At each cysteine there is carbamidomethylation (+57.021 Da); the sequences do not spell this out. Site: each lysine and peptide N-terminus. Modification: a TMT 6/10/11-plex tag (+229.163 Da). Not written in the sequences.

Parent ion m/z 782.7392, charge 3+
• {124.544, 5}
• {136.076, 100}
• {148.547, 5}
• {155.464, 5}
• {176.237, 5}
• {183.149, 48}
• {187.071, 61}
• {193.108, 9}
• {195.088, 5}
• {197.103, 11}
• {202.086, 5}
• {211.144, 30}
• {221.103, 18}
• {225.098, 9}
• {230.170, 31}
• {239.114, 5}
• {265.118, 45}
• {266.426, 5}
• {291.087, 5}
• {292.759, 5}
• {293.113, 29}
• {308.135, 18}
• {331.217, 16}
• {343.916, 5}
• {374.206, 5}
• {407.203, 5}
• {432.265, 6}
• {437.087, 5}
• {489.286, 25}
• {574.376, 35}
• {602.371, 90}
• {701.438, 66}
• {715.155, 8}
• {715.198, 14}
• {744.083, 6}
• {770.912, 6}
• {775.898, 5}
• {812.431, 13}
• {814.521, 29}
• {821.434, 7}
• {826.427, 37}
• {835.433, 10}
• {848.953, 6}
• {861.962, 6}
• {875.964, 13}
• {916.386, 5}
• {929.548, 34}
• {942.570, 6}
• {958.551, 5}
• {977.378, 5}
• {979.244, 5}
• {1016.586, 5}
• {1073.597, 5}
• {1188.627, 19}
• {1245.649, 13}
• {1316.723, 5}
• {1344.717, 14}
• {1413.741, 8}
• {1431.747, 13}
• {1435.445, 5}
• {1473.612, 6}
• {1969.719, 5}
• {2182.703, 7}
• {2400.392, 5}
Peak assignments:
- 136.076: immonium Y
- 602.371: b4
- 701.438: b5
- 187.071: y2-H2O
- 183.149: int. PI-CO
- 265.118: int. YE-CO
- 826.427: b15-H2O 2+
- 574.376: a4
- 929.548: b7
- 230.170: whole tag
- 211.144: int. PI
- 814.521: b6
- 293.113: int. YE
- 489.286: b3
- 1188.627: b10
- 221.103: int. HT-H2O
- 331.217: b1
- 1344.717: b12
- 1431.747: b13
- 875.964: b16-H2O 2+
- 1245.649: b11
- 197.103: int. SH-CO
- 835.433: b15 2+
- 225.098: int. SH
- 1413.741: b13-H2O
- 432.265: b2
- 239.114: int. HT
- 374.206: int. PIY
- 1316.723: a12
- 1016.586: b8
- 1073.597: b9
- 775.898: b14-H2O 2+
Assignment: TTGIVLDSGDGVSHTVPIYEG [0.99]
Modified residues: only the fixed ones; Calculated mass: 2345.1954 Da; Bonds covered: 14 of 20; Peptide ends: one end was not made by the enzyme; Order taken from the database: H14-T15, V16-G21

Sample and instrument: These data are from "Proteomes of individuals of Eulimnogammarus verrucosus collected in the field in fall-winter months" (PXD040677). Conditions of this sample: organism: Eulimnogammarus verrucosus; material: whole body; setting: lake littoral, field collected. Protein digestion was performed with trypsin. Tandem mass spectra were obtained on Q Exactive HF. Processing: isotope clusters collapsed and converted to charge 1; other peaks left as measured.